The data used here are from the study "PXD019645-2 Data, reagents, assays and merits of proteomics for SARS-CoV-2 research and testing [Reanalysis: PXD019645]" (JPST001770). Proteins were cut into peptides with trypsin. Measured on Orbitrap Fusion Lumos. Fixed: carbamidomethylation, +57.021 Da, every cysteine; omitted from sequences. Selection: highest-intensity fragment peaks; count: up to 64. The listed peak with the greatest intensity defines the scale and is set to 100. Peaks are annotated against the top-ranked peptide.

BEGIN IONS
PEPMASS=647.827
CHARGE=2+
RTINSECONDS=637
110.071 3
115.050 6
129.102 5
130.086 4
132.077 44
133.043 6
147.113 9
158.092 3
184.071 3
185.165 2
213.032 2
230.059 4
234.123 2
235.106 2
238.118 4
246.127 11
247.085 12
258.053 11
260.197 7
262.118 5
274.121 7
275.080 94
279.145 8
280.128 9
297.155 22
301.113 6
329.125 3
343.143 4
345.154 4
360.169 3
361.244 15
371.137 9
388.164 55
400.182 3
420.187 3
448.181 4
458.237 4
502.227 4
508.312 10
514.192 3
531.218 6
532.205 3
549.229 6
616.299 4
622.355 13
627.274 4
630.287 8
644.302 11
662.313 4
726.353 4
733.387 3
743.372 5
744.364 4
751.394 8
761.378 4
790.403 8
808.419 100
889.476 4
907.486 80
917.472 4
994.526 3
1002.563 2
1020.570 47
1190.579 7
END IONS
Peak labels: 147.113 y1 +K; 260.197 y2 +I; 361.244 y3 +T; 508.312 y4 +F; 622.355 y5 +N; 751.394 y6 +E; 808.419 y7 +G; 907.486 y8 +V; 1020.570 y9 +L; 275.080 b2 +NC; 388.164 b3 +L; 129.102 y1-H2O; 130.086 y1-NH3; 733.387 y6-H2O; 790.403 y7-H2O; 889.476 y8-H2O; 1002.563 y9-H2O; 258.053 b2-NH3; 371.137 b3-NH3; 247.085 a2; 360.169 a3; 234.123 int(NF-CO); 246.127 int(CL-CO); 262.118 int(NF); 274.121 int(CL); 301.113 int(GEN); 400.182 int(VGEN); 448.181 int(GENF); 133.043 C(cam) immonium
ID: NCLVGENFTIK, 0.99
PTMs: only the fixed ones | Chemical formula: C56H91N15O18S | Theoretical neutral mass: 1293.6387 Da | Explained intensity: 72% | Cleavages seen: 9 of 10 | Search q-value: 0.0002 | Measured neutral mass: 1293.639 Da | Order taken from the database: N1-C2